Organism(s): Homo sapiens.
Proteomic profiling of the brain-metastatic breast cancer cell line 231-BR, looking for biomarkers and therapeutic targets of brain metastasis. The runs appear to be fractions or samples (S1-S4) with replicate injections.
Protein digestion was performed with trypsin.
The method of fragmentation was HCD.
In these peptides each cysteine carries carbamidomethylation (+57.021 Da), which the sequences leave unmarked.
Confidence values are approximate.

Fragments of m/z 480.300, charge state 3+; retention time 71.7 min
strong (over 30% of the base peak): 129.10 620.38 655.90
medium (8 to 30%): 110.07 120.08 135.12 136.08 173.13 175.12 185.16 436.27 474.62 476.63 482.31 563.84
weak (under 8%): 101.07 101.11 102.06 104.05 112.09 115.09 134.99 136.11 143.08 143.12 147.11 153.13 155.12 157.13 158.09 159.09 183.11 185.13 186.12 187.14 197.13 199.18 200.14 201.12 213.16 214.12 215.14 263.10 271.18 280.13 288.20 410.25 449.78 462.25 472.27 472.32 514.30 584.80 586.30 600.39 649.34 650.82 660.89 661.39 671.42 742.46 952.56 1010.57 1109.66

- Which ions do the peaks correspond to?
  immonium Q = 101.07 | a1 = 101.11 | immonium E = 102.06 | immonium R-NH3 = 112.09 | int(AA-CO) = 115.09 | int(AA) = 143.08 | int(AI-CO) = 157.13 | y1-NH3 = 158.09 | y1 = 175.12 | b2-NH3 = 183.11 | int(AI) = 185.13 | int(IV-CO) = 185.16 | b2 = 200.14 | int(IV) = 213.16 | y2 = 288.20 | y8^2 = 449.78 | y4 = 472.32 | prec-NH3^3 = 474.62 | y9^2 = 514.30 | y10^2 = 563.84 | y5 = 600.39 | y11^2 = 620.38 | y12^2 = 655.90 | y6 = 671.42 | y7 = 742.46 | y9-NH3 = 1010.57

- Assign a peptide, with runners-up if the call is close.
  * KAIVERAAQLAIR [confident]

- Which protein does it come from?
  Large ribosomal subunit protein eL32 (RPL32, P62910), residues 109 to 121.

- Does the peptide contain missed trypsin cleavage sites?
  2 (after K1 and R6).